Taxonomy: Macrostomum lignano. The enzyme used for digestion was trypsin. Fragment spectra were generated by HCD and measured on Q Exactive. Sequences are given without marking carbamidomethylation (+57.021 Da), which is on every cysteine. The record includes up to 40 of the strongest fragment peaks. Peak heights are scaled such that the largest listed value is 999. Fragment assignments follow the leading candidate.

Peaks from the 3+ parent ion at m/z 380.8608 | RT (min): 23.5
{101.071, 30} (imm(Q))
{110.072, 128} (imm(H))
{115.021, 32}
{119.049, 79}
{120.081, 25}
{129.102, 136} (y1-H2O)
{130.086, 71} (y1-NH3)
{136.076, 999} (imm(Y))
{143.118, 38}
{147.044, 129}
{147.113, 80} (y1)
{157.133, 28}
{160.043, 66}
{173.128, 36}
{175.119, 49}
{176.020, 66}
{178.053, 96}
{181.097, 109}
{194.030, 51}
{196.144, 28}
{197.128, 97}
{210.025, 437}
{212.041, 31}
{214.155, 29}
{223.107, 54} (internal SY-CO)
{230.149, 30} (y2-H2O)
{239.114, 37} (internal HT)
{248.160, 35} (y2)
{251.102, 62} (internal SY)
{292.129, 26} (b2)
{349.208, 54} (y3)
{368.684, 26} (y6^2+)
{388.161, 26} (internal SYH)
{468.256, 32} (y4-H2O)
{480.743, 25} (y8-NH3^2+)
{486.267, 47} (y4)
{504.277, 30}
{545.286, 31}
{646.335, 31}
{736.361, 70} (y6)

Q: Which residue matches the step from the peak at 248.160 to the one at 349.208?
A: The spacing comes out at 101.048. That corresponds to threonine (T), residue mass 101.048.

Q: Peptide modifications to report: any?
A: No, nothing to report.

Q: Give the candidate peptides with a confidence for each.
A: YQLSYHTTK 99%